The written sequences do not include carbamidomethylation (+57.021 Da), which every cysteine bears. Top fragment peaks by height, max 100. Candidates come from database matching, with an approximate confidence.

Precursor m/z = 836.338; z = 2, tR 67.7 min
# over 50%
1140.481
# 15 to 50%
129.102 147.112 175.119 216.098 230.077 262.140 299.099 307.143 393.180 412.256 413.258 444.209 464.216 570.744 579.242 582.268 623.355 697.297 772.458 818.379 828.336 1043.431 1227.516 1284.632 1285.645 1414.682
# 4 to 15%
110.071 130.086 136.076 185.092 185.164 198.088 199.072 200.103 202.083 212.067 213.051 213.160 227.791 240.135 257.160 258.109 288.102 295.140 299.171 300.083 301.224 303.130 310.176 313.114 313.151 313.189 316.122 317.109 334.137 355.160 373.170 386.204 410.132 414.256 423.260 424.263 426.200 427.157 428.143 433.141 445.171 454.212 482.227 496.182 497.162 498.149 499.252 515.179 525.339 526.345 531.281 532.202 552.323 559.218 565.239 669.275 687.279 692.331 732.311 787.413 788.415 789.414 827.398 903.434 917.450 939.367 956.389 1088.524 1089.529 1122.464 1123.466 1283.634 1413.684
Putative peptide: DNSQSPSQMDQFCK - near certain, 99%
Modified residues: only the fixed ones
Chemical formula: C66H102N20O27S2
Calculated mass: 1670.6665 Da
Matched intensity: 45%
Source protein: Ras-related protein Rab-32 (Rab32, Q9CZE3)
Position in protein: 148-161
Order not fixed by the main ion series: D1-N2
Peak assignments: 147.112 is y1, 307.143 is y2, 454.212 is y3, 582.268 is y4, 697.297 is y5, 828.336 is y6, 956.389 is y7, 1043.431 is y8, 1140.481 is y9, 570.744 is y9^2, 1227.516 is y10, 230.077 is b2, 317.109 is b3, 445.171 is b4, 532.202 is b5, 129.102 is y1-H2O, 130.086 is y1-NH3, 565.239 is y4-NH3, 939.367 is y7-NH3, 1122.464 is y9-H2O, 1123.466 is y9-NH3, 669.275 is y11-H2O^2, 212.067 is b2-H2O, 213.051 is b2-NH3, 299.099 is b3-H2O, 300.083 is b3-NH3, 427.157 is b4-H2O, 428.143 is b4-NH3, 515.179 is b5-NH3, 202.083 is a2, 295.140 is int QSP-H2O, 303.130 is int SQS, 313.151 is int QSP, 559.218 is int PSQMD, 687.279 is int PSQMDQ

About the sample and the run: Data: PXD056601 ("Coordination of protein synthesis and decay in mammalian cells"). In terms of species, the sample is from Mus musculus. Proteolysis: trypsin. For these measurements the instrument was Orbitrap Exploris 480 and fragmentation was done by HCD.